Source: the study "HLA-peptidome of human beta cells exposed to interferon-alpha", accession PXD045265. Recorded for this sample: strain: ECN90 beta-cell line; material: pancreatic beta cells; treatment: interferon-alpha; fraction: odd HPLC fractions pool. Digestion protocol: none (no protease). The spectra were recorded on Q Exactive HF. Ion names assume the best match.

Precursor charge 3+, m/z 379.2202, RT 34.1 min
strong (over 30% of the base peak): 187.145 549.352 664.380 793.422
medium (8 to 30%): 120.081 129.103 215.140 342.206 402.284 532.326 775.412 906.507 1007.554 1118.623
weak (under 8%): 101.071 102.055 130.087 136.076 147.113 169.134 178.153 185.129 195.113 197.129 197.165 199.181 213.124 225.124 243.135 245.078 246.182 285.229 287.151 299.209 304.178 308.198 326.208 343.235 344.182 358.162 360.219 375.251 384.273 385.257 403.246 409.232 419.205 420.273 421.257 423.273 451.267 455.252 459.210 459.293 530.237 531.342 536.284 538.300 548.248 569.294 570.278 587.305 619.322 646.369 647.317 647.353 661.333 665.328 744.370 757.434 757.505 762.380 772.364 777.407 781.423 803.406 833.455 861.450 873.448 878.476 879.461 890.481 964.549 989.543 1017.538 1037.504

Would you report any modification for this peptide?
No, none.

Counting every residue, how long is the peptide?
9 residues in total.

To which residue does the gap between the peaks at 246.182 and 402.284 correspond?
Gap: 156.102 | Match: arginine (R) | Residue mass: 156.101

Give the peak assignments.
y6 793.422, y4 549.352, internal TL-CO 187.145, y5 664.380, y1-H2O 129.103, y7 906.507, y6-H2O 775.412, internal TL 215.140, y8 1007.554, Imm-F 120.081, y3 402.284, y4-NH3 532.326, internal TL-H2O 197.129, internal FR 304.178, y1 147.113, y1-NH3 130.087, y3-NH3 385.257, b5-NH3 570.278, b7 890.481, b8 989.543, b5 587.305, b7-NH3 873.448, y2 246.182, Imm-E 102.055, internal EDFR 548.248, internal LE 243.135, internal FRV 403.246, b2-NH3 213.124, y5-NH3 647.353, internal LED 358.162, y3-H2O 384.273, internal DFR 419.205, b3 343.235, y5-H2O 646.369, y4-H2O 531.342, internal LE-H2O 225.124, internal TLED 459.210, b4-NH3 455.252, b3-NH3 326.208, internal ED 245.078, b5-H2O 569.294, internal TLE 344.182

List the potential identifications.
KTLEDFRVK (99%)